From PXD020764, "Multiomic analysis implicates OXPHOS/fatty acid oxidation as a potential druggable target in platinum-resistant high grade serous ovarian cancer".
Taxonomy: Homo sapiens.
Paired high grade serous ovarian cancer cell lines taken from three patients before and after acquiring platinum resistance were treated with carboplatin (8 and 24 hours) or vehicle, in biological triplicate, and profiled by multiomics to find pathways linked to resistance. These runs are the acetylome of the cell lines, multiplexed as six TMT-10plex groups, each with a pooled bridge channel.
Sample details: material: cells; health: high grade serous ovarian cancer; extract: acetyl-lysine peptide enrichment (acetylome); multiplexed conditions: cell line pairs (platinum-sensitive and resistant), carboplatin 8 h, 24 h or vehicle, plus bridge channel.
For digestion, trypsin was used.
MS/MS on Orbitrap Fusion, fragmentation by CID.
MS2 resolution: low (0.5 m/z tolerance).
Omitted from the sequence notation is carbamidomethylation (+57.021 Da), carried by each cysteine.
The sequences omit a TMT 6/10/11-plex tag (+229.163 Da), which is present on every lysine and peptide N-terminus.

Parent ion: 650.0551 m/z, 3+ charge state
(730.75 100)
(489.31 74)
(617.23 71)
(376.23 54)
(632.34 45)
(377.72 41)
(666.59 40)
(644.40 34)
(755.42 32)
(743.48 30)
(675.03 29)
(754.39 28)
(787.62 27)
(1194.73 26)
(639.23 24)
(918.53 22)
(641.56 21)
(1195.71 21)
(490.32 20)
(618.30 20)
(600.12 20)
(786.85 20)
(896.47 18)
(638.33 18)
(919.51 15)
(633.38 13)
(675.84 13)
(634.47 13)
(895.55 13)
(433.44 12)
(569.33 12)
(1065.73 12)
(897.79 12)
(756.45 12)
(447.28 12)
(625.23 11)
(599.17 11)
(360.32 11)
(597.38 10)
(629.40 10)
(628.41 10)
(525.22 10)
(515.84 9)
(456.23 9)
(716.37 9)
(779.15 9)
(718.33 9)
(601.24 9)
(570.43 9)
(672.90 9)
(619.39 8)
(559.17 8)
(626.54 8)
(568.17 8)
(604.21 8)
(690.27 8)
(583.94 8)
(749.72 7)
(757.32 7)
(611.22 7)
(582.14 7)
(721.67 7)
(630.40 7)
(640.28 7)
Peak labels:
730.75 b9^2
489.31 y2
617.23 y3
376.23 y1
377.72 y4^2
666.59 b8^2
644.40 prec-H2O^3
755.42 b4
754.39 y4
1194.73 b7
918.53 b5
1195.71 b7+i
490.32 y2+i
618.30 y3+i
786.85 b10^2
919.51 b5+i
569.33 b3
1065.73 b6
756.45 b4+i
597.38 y7^2
515.84 y6^2
456.23 b2
690.27 y8^2
Matches:
1) LILWYFEHQLK (confident, 99%)
Modifications: only the fixed ones
Elemental formula: C91[13C]8H148N18[15N]2O20
Monoisotopic mass: 1947.1388 Da
Precursor error: +2.4 ppm
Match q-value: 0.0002
From protein: CCAAT/enhancer-binding protein zeta (CEBPZ, Q03701)
Position in protein: 330-340
Taxon: Homo sapiens
Precursor neutral mass: 1947.143 Da